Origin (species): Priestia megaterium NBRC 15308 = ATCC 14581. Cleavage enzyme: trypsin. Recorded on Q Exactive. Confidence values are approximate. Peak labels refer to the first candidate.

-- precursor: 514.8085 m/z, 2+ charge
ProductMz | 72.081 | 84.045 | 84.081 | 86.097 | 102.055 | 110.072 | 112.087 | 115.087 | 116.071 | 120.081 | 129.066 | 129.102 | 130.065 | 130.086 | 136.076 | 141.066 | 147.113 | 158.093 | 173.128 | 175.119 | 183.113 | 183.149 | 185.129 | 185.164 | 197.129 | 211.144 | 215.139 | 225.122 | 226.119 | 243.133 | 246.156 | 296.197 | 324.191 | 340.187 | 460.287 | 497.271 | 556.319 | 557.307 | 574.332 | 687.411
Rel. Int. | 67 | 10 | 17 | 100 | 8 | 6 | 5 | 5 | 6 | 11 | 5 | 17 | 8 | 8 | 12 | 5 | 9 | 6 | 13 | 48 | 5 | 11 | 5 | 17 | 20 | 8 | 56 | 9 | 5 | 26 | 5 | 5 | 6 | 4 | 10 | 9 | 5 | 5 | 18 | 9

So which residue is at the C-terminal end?
Residue: arginine (R).

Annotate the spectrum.
175.119 = y1 +R, 246.156 = y2 +A, 460.287 = y4 +TI, 574.332 = y5 +N, 687.411 = y6 +I, 243.133 = b2 +EL, 158.093 = y1-17, 556.319 = y5-18, 557.307 = y5-17, 225.122 = b2-18, 324.191 = b3-18, 102.055 = a1, 215.139 = a2, 185.129 = internal IA, 72.081 = imm V, 84.045 = imm E-18, 86.097 = imm L/I, 112.087 = imm R-17

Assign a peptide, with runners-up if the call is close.
ELVINTIAR [99%]

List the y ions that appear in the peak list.
y1, y2, y4, y5 and y6.